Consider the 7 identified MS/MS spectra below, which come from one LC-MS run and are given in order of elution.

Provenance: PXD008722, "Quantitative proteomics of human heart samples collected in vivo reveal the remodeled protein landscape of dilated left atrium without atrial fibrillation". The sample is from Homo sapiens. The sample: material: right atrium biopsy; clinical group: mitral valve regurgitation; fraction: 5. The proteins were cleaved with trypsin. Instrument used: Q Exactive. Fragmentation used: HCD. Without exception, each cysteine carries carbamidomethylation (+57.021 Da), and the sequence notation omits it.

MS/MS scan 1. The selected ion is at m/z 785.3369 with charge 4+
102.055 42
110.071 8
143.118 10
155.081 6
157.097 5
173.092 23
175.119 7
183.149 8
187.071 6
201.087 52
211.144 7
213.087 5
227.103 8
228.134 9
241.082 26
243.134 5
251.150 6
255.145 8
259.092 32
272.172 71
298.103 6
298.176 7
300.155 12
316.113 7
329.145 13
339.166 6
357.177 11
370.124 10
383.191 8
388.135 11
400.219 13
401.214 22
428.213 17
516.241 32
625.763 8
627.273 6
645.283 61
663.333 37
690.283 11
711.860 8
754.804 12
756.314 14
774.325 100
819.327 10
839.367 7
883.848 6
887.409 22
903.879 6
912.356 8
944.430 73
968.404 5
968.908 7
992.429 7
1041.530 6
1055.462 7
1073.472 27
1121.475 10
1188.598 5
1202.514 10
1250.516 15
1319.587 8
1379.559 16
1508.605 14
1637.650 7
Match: AEVGAPLSPDHSEEEEEEEEGLEEDEPR isolated at M+1 0.99
Mods: none
Calculated monoisotopic mass: 3136.3116 Da
Explained peaks: 175.12 -> y(1), 272.17 -> y(2), 401.21 -> y(3), 516.24 -> y(4), 645.28 -> y(5), 774.33 -> y(6), 887.41 -> y(7), 944.43 -> y(8), 1073.47 -> y(9), 1202.51 -> y(10), 201.09 -> b(2), 300.16 -> b(3), 357.18 -> b(4), 428.21 -> b(5), 839.37 -> b(16)++, 903.88 -> b(17)++, 968.40 -> b(18)++, 255.15 -> y(2)-NH3, 627.27 -> y(5)-H2O, 756.31 -> y(6)-H2O, 1055.46 -> y(9)-H2O, 339.17 -> b(4)-H2O, 173.09 -> a(2), 400.22 -> a(5), 157.10 -> int VG, 183.15 -> int PL-CO, 187.07 -> int EG, 211.14 -> int PL, 213.09 -> int PD, 227.10 -> int EP, 228.13 -> int VGA, 241.08 -> int EE-H2O, 243.13 -> int LE, 259.09 -> int EE, 298.10 -> int EEG-H2O, 298.18 -> int PLS, 316.11 -> int EEG, 370.12 -> int EEE-H2O, 388.14 -> int EEE, 102.06 -> Imm-E, 110.07 -> Imm-H, 968.91 -> b(18)++ isotope

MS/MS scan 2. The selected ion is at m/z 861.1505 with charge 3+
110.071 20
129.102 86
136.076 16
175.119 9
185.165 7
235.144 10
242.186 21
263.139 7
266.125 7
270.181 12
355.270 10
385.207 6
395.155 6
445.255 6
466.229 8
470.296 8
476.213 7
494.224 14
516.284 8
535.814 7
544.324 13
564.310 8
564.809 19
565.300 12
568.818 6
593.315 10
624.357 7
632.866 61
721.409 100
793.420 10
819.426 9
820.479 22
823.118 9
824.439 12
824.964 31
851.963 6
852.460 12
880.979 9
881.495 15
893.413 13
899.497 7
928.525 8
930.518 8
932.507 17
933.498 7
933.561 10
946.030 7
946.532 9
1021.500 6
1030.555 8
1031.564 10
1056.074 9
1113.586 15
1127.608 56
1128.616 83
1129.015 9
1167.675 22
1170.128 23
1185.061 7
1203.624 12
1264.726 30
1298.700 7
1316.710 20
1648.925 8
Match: IKLDGYELPSSLPPHLVPPSHRK isolated at M+1 0.99
Mods: none
Calculated monoisotopic mass: 2579.4224 Da
Explained peaks: 624.36 -> y(5), 721.41 -> y(6), 820.48 -> y(7), 933.56 -> y(8), 535.81 -> y(9)++, 1167.68 -> y(10), 1264.73 -> y(11), 632.87 -> y(11)++, 1648.93 -> y(15), 824.96 -> y(15)++, 946.03 -> y(17)++, 1056.07 -> y(19)++, 1113.59 -> y(20)++, 1170.13 -> y(21)++, 823.12 -> y(22)+++, 242.19 -> b(2), 355.27 -> b(3), 470.30 -> b(4), 819.43 -> b(7), 932.51 -> b(8), 1203.62 -> b(11), 1316.71 -> b(12), 824.44 -> b(15)++, 880.98 -> b(16)++, 930.52 -> b(17)++, 129.10 -> y(1)-H2O, 593.32 -> b(11)-H2O++, 1298.70 -> b(12)-H2O, 385.21 -> int LPSS, 445.26 -> int LPPH, 544.32 -> int PPHLV, 110.07 -> Imm-H, 136.08 -> Imm-Y, 946.53 -> y(17)++ isotope

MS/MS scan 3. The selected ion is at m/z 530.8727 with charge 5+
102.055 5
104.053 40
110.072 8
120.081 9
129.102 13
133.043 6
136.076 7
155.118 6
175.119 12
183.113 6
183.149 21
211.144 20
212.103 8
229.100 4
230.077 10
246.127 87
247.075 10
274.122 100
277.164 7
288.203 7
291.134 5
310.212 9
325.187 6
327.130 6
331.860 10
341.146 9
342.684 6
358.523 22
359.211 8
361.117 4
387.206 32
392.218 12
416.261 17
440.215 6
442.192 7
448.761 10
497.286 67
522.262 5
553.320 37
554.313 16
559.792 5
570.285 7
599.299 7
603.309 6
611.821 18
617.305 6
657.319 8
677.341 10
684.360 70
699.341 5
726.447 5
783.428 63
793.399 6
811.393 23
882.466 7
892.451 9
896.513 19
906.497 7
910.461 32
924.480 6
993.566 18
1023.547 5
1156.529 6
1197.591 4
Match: CIIPNETKSPGVMDNPLVMHQLR isolated at M+1 0.99
Mods: only the fixed ones
Calculated monoisotopic mass: 2648.3237 Da
Explained peaks: 175.12 -> y(1), 288.20 -> y(2), 416.26 -> y(3), 553.32 -> y(4), 277.16 -> y(4)++, 684.36 -> y(5), 342.68 -> y(5)++, 783.43 -> y(6), 392.22 -> y(6)++, 896.51 -> y(7), 448.76 -> y(7)++, 993.57 -> y(8), 497.29 -> y(8)++, 331.86 -> y(8)+++, 554.31 -> y(9)++, 611.82 -> y(10)++, 677.34 -> y(11)++, 274.12 -> b(2), 387.21 -> b(3), 522.26 -> b(9)++, 1197.59 -> b(11), 599.30 -> b(11)++, 603.31 -> y(10)-NH3++, 133.04 -> a(1), 246.13 -> a(2), 359.21 -> a(3), 183.15 -> int IP-CO, 211.14 -> int IP, 212.10 -> int PN, 230.08 -> int DN, 247.08 -> int MD, 310.21 -> int PLV, 325.19 -> int IPN, 327.13 -> int DNP, 341.15 -> int PNE, 361.12 -> int MDN, 440.22 -> int DNPL, 442.19 -> int PNET, 570.29 -> int PNETK, 657.32 -> int PNETKS, 102.06 -> Imm-E, 104.05 -> Imm-M, 110.07 -> Imm-H

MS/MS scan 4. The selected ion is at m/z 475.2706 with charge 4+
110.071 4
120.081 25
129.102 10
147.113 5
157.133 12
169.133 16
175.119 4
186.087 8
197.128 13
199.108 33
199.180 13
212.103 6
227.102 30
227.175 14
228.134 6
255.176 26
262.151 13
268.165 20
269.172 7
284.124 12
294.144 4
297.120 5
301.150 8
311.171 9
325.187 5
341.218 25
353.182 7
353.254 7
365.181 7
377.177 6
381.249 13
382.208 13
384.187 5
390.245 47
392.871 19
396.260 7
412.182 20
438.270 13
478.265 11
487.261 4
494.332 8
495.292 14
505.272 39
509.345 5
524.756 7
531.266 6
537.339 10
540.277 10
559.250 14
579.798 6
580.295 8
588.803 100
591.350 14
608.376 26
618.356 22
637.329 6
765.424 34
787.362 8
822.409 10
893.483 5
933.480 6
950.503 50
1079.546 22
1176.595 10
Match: ILNPVAIPEGQFIDSRK isolated at M+1 0.99
Mods: none
Calculated monoisotopic mass: 1896.0469 Da
Explained peaks: 147.11 -> y(1), 390.25 -> y(3), 505.27 -> y(4), 618.36 -> y(5), 765.42 -> y(6), 893.48 -> y(7), 950.50 -> y(8), 1079.55 -> y(9), 540.28 -> y(9)++, 1176.60 -> y(10), 588.80 -> y(10)++, 392.87 -> y(10)+++, 227.18 -> b(2), 341.22 -> b(3), 438.27 -> b(4), 537.34 -> b(5), 608.38 -> b(6), 129.10 -> y(1)-H2O, 487.26 -> y(4)-H2O, 933.48 -> y(8)-NH3, 579.80 -> y(10)-H2O++, 580.30 -> y(10)-NH3++, 591.35 -> b(6)-NH3, 199.18 -> a(2), 509.35 -> a(5), 169.13 -> int PV-CO, 186.09 -> int GQ, 197.13 -> int PV, 199.11 -> int PE-CO, 212.10 -> int NP, 227.10 -> int PE, 228.13 -> int LN, 268.17 -> int PVA, 284.12 -> int PEG, 311.17 -> int NPV, 325.19 -> int LNP, 381.25 -> int PVAI, 382.21 -> int NPVA, 412.18 -> int PEGQ, 559.25 -> int PEGQF, 120.08 -> Imm-F

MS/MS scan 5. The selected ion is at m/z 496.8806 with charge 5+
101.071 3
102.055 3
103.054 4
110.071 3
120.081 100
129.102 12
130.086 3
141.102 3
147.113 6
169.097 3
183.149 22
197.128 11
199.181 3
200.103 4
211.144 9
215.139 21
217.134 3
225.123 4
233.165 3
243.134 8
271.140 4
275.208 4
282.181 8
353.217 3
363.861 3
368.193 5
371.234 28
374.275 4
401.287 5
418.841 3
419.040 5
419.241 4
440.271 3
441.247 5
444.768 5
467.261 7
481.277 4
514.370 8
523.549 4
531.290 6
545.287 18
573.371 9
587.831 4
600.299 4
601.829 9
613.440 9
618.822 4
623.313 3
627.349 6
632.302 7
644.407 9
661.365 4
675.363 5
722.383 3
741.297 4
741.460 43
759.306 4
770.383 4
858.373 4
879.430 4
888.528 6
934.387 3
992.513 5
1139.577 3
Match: ELFPIAAQVDKEHLFPAAQVKK isolated at M+1 0.90
Mods: none
Calculated monoisotopic mass: 2478.3635 Da
Explained peaks: 147.11 -> y(1), 275.21 -> y(2), 374.28 -> y(3), 573.37 -> y(5), 644.41 -> y(6), 741.46 -> y(7), 371.23 -> y(7)++, 888.53 -> y(8), 444.77 -> y(8)++, 627.35 -> y(17)+++, 418.84 -> y(19)^5, 243.13 -> b(2), 531.29 -> b(14)+++, 129.10 -> y(1)-H2O, 130.09 -> y(1)-NH3, 225.12 -> b(2)-H2O, 102.06 -> a(1), 215.14 -> a(2), 141.10 -> int PA-CO, 169.10 -> int PA, 183.15 -> int PI-CO, 200.10 -> int AQ, 211.14 -> int PI, 271.14 -> int AAQ, 282.18 -> int PIA, 353.22 -> int PIAA, 368.19 -> int PAAQ, 467.26 -> int PAAQV, 481.28 -> int PIAAQ, 101.07 -> Imm-Q, 110.07 -> Imm-H, 120.08 -> Imm-F, 419.04 -> y(19)^5 isotope, 419.24 -> y(19)^5 2nd isotope

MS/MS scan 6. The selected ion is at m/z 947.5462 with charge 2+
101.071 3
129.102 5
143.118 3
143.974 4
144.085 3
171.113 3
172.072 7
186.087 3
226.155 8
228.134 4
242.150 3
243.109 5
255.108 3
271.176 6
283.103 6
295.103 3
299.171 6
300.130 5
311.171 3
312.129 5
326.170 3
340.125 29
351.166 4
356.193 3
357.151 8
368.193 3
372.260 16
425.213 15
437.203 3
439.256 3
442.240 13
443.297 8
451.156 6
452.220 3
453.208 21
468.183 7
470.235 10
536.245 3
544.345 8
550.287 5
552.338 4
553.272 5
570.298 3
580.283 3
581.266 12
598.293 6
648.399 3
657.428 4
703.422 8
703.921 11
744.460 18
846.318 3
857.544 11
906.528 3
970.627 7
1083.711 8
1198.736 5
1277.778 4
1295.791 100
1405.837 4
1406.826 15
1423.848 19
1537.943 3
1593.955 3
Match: GNAGGIQPDLLISLTAPKK isolated at M+1 0.98
Mods: none
Calculated monoisotopic mass: 1892.0731 Da
Explained peaks: 372.26 -> y(3), 443.30 -> y(4), 544.35 -> y(5), 657.43 -> y(6), 744.46 -> y(7), 857.54 -> y(8), 970.63 -> y(9), 1083.71 -> y(10), 1198.74 -> y(11), 1295.79 -> y(12), 648.40 -> y(12)++, 1423.85 -> y(13), 1593.96 -> y(15), 172.07 -> b(2), 243.11 -> b(3), 300.13 -> b(4), 357.15 -> b(5), 470.24 -> b(6), 598.29 -> b(7), 129.10 -> y(1)-H2O, 1277.78 -> y(12)-H2O, 1405.84 -> y(13)-H2O, 1406.83 -> y(13)-NH3, 703.42 -> y(13)-H2O++, 703.92 -> y(13)-NH3++, 283.10 -> b(4)-NH3, 340.13 -> b(5)-NH3, 452.22 -> b(6)-H2O, 453.21 -> b(6)-NH3, 580.28 -> b(7)-H2O, 581.27 -> b(7)-NH3, 442.24 -> a(6), 570.30 -> a(7), 143.12 -> int GI-CO, 171.11 -> int GI, 186.09 -> int NA, 226.16 -> int PK, 228.13 -> int GGI, 242.15 -> int IQ, 299.17 -> int GIQ, 326.17 -> int PDL, 356.19 -> int GGIQ, 439.26 -> int PDLL, 552.34 -> int PDLLI, 101.07 -> Imm-Q

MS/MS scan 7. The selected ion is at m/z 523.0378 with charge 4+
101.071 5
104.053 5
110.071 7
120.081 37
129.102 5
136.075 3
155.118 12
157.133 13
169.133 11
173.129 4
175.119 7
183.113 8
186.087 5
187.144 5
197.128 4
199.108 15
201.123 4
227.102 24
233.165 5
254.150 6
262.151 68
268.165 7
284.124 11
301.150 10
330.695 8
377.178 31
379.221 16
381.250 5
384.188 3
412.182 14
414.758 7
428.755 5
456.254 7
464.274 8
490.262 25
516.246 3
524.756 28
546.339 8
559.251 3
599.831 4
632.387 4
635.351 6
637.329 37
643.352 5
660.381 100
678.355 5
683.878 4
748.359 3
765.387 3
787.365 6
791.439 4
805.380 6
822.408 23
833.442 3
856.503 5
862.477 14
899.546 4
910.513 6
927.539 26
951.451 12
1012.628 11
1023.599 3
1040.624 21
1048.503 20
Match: YRILNPVAIPEGQFIDSR isolated at M+1 0.99
Mods: none
Calculated monoisotopic mass: 2087.1164 Da
Explained peaks: 175.12 -> y(1), 262.15 -> y(2), 377.18 -> y(3), 490.26 -> y(4), 637.33 -> y(5), 765.39 -> y(6), 822.41 -> y(7), 951.45 -> y(8), 1048.50 -> y(9), 524.76 -> y(9)++, 546.34 -> b(4), 660.38 -> b(5), 330.70 -> b(5)++, 379.22 -> b(6)++, 856.50 -> b(7), 428.76 -> b(7)++, 927.54 -> b(8), 464.27 -> b(8)++, 1040.62 -> b(9), 748.36 -> y(6)-NH3, 805.38 -> y(7)-NH3, 516.25 -> y(9)-NH3++, 643.35 -> b(5)-NH3, 910.51 -> b(8)-NH3, 1023.60 -> b(9)-NH3, 632.39 -> a(5), 899.55 -> a(8), 1012.63 -> a(9), 169.13 -> int PV-CO, 186.09 -> int GQ, 197.13 -> int PV, 199.11 -> int PE-CO, 227.10 -> int PE, 268.17 -> int PVA, 284.12 -> int PEG, 381.25 -> int PVAI, 412.18 -> int PEGQ, 559.25 -> int PEGQF, 101.07 -> Imm-Q, 120.08 -> Imm-F, 136.08 -> Imm-Y